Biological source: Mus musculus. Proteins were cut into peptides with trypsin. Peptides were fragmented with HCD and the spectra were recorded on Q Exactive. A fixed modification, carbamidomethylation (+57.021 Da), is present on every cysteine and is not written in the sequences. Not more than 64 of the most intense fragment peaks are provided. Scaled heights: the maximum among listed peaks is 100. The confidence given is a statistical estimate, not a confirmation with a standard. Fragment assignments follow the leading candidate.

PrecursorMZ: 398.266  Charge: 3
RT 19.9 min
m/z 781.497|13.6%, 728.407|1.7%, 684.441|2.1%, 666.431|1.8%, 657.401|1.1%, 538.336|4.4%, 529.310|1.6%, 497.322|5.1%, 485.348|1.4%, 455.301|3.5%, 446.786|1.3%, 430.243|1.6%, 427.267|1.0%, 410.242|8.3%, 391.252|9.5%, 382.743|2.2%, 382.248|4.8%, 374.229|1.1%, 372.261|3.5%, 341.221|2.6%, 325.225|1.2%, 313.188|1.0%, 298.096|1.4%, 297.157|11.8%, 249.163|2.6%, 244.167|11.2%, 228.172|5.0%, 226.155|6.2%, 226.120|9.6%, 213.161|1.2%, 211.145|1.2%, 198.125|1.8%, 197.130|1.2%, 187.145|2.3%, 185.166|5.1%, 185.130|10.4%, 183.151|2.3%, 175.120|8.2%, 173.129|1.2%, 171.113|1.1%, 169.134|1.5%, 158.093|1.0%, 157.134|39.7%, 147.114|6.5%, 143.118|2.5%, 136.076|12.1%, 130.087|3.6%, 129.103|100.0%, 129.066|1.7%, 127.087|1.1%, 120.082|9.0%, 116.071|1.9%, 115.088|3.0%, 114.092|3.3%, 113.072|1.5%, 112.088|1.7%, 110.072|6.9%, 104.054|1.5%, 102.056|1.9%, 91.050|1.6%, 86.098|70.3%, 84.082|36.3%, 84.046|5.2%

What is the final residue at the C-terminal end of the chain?
Residue: lysine (K).

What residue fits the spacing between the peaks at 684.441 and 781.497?
The interval measures 97.056 and matches proline (P), residue mass 97.053.

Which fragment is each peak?
129.103 → y1-H2O
86.098 → immonium L/I
157.134 → a2
84.082 → immonium K-NH3
781.497 → y7
297.157 → PQA internal
244.167 → y2
185.130 → b2
391.252 → y7^2
410.242 → PQAI internal
147.114 → y1
226.155 → y2-H2O
84.046 → immonium Q-NH3
538.336 → PQAIK internal
130.087 → y1-NH3
372.261 → y3
455.301 → y8^2
382.743 → y7-NH3^2
684.441 → y6
485.348 → y4
446.786 → y8-NH3^2
325.225 → VKP internal
313.188 → QAI internal

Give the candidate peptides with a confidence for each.
ALVKPQAIKPK (confident)

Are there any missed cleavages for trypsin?
None.